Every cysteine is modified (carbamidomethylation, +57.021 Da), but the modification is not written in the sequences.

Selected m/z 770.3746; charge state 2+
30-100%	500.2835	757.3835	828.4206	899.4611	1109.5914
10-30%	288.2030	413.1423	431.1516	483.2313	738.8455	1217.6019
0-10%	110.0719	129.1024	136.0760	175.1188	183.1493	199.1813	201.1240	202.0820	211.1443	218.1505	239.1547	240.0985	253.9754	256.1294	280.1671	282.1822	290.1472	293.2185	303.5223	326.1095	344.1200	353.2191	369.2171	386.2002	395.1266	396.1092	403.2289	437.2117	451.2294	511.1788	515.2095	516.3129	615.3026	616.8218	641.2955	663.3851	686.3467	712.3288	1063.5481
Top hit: [Formyl]-NSNSPLAAAADPLDR (fair, 80%)
Observed mass: 1538.735 Da
Assignments: y1 175.1188, int PL-28 183.1493, a2 202.0820, int PL 211.1443, int PLA 282.1822, y2 290.1472, b3-18 326.1095, b3 344.1200, int PLAA 353.2191, y3-17 386.2002, y3 403.2289, b4-18 413.1423, b4 431.1516, y4 500.2835, b5-17 511.1788, y5 615.3026, b6 641.2955, y6 686.3467, b7 712.3288, y7 757.3835, y8 828.4206, y9 899.4611, y11 1109.5914

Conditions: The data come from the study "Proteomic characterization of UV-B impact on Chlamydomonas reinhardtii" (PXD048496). Sample origin: Chlamydomonas reinhardtii. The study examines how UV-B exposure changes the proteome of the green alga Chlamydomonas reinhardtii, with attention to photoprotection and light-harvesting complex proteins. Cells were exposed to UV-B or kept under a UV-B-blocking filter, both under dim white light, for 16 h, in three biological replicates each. Recorded for this sample: material: cells, membrane-enriched pellet; treatment: control (UV-B blocked); time: 16 h; medium: High Salt Medium. The proteins were cleaved with trypsin. Measurements were performed with Q Exactive HF as the instrument.